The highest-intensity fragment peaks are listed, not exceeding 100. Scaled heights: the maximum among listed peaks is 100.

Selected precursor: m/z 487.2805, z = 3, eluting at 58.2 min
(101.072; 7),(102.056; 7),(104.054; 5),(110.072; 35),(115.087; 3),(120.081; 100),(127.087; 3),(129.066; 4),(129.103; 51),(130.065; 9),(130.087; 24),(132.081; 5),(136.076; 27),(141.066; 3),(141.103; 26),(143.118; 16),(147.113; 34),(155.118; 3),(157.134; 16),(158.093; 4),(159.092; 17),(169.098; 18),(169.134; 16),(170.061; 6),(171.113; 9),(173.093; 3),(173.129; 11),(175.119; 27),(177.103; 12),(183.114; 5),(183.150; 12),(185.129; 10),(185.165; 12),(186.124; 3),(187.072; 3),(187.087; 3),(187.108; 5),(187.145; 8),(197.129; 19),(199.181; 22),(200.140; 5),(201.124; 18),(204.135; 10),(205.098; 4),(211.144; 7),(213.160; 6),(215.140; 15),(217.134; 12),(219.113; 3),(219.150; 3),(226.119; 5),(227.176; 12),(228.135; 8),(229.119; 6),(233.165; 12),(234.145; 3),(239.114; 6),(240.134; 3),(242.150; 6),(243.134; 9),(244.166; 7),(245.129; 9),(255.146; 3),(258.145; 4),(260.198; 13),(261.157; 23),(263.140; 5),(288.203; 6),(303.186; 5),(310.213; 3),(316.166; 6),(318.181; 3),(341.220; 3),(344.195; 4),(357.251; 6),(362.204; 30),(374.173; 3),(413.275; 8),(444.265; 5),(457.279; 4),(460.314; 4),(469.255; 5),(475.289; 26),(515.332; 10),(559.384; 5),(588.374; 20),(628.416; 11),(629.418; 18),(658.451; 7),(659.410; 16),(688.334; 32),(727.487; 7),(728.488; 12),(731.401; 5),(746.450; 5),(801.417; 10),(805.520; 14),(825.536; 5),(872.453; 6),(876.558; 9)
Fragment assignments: y1 +K = 147.11; y2 +G = 204.14; y3 +G = 261.16; y4 +T = 362.20; y5 +L = 475.29; y6 +I = 588.37; y7 +A = 659.41; b2 +KA = 200.14; b4 +ML = 444.27; b6 +ED = 688.33; b7 +I = 801.42; b8 +A = 872.45; y1-18 = 129.10; y1-17 = 130.09; y2-18 = 186.12; y2-17 = 187.11; y4-18 = 344.20; y4-17(2+) = 173.09; y5-18 = 457.28; b2-17 = 183.11; a3 = 303.19; internal-MLE = 374.17; imm(E) = 102.06; imm(M) = 104.05
Best hit: KAMLEDIAILTGGK
Assignment confidence: 99%
Other possibilities: nothing close
Modifications: none
Calculated monoisotopic mass: 1458.8116 Da
Precursor error: +5.5 ppm
Share of listed intensity explained: 30%
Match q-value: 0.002
Precursor neutral mass: 1458.820 Da
Stretches of unproven order: K1-A2, M3-L4, E5-D6

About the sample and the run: Protease used: trypsin. Instrument and fragmentation method: Q Exactive HF, HCD.